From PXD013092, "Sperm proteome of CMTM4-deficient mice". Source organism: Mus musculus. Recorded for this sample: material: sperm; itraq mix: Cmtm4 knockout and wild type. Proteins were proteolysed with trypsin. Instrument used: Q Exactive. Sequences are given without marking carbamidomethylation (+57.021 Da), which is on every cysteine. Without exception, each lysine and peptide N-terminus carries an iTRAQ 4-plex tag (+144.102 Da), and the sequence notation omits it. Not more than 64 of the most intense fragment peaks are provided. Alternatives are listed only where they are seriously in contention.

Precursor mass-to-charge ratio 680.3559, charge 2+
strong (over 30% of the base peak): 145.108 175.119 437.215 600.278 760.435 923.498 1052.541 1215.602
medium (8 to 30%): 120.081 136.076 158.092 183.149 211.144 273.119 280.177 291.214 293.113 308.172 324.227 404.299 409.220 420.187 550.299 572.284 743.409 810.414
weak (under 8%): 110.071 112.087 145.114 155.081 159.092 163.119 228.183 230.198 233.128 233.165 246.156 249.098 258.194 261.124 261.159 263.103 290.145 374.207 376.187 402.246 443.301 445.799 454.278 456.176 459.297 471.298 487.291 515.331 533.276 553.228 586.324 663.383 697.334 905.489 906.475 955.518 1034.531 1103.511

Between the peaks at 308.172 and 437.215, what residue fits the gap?
Subtraction gives 129.043, which matches the residue mass of glutamate (E) (129.043).

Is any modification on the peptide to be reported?
No, there is none to report.

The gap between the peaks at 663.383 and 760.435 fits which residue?
That is a gap of 97.052, so it matches proline (P) (residue mass 97.053).

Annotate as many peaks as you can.
175.119 y1
290.145 y2
550.299 y4
663.383 y5
760.435 y6
1052.541 y8
308.172 b1
437.215 b2
600.278 b3
697.334 b4
810.414 b5
923.498 b6
158.092 y1-NH3
273.119 y2-NH3
420.187 y3-NH3
533.276 y4-NH3
743.409 y6-NH3
906.475 y7-NH3
1034.531 y8-H2O
905.489 b6-H2O
280.177 a1
409.220 a2
572.284 a3
183.149 internal PL-CO
211.144 internal PL
233.128 internal YP-CO
233.165 internal IF-CO
261.124 internal YP
261.159 internal IF
263.103 internal FD
293.113 internal EY
324.227 internal PLI
374.207 internal YPL
376.187 internal IFD
471.298 internal PLIF
487.291 internal YPLI
586.324 internal PLIFD
112.087 imm. R-NH3
120.081 imm. F
136.076 imm. Y
145.108 whole tag

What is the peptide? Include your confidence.
  YEYPLIFDR (confidence 99%)

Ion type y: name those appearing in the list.
y1, y2, y4, y5, y6 and y8.

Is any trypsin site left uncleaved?
The peptide contains none.

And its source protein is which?
WD repeat-containing protein 64 (Wdr64, Q9D565), residues 943 to 951.